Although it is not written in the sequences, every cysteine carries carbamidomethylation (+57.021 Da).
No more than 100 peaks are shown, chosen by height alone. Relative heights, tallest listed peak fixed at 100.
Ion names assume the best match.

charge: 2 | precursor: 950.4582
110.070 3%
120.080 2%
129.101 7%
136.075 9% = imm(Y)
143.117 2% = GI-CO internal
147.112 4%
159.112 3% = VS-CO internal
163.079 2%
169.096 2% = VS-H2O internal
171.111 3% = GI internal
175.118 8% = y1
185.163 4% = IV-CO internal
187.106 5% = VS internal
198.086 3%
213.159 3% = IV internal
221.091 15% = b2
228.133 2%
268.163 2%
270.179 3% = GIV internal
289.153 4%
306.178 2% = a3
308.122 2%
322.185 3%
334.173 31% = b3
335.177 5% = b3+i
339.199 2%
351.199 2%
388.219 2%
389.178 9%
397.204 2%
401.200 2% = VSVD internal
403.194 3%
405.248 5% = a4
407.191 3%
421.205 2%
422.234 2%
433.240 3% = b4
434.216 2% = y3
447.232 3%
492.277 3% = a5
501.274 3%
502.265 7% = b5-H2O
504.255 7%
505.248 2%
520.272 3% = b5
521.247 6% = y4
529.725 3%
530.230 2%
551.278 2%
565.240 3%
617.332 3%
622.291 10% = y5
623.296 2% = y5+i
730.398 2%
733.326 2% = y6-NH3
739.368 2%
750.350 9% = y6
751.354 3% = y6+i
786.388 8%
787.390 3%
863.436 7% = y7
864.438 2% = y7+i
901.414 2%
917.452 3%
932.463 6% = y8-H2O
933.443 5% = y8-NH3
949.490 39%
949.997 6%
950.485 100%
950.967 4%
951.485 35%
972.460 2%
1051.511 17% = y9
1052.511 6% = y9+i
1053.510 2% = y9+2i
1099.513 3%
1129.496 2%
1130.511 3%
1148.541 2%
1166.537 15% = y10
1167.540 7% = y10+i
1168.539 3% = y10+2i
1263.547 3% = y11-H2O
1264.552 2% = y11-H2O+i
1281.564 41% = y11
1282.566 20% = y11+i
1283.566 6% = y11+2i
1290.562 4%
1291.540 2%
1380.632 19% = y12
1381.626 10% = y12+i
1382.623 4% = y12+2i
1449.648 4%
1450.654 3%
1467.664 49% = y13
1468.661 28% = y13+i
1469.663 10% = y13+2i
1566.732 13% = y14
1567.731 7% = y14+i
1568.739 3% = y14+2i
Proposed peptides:
1. YGIVSVDDTSLQTSQMR (prob. 99%)
Chemical formula: C79H130N22O30S
Intensity explained: 58%
Precursor neutral mass: 1898.902 Da
Order taken from the database: Y1-G2, T9-S10, Q15-M16

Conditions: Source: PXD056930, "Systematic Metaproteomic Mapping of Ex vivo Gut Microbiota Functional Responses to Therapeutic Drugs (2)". Sample details: organism: human gut metagenome; material: feces (ex vivo cultured gut microbiota). The proteins had been digested by trypsin. Setup: Orbitrap Exploris 480, HCD.